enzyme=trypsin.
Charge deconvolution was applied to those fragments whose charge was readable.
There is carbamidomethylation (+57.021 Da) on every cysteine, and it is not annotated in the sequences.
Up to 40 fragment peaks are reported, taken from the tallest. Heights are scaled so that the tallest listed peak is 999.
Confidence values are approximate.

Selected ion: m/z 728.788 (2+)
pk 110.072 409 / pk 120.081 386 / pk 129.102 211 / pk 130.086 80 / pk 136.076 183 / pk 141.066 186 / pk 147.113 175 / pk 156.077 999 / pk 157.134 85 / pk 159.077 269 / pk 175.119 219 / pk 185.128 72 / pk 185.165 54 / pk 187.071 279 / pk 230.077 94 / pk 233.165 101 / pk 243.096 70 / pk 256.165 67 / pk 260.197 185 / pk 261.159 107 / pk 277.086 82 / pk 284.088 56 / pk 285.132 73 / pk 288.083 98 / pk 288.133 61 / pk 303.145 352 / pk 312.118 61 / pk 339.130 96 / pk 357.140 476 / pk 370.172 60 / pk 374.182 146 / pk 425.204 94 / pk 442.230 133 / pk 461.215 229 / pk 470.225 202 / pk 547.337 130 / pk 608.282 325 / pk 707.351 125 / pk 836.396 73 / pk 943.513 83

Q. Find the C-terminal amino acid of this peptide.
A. Histidine [H].

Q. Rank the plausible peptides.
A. GEDGDM(ox)EVFSAFH
Confidence: 99%
Competing matches: none in contention

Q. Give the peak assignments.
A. y1 156.077, imm. H 110.072, imm. F 120.081, y2 303.145, y5 608.282, b2 187.071, a2 159.077, y4 461.215, y3 374.182, y6 707.351, internal DGD 288.083, internal M(ox)E 277.086, y7 836.396, y2-H2O 285.132, b3-H2O 284.088

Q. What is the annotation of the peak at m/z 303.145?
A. m/z 303.145 is assigned as y2, that is, the last 2 residues (FH), charge 1+.

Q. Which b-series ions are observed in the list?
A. b2.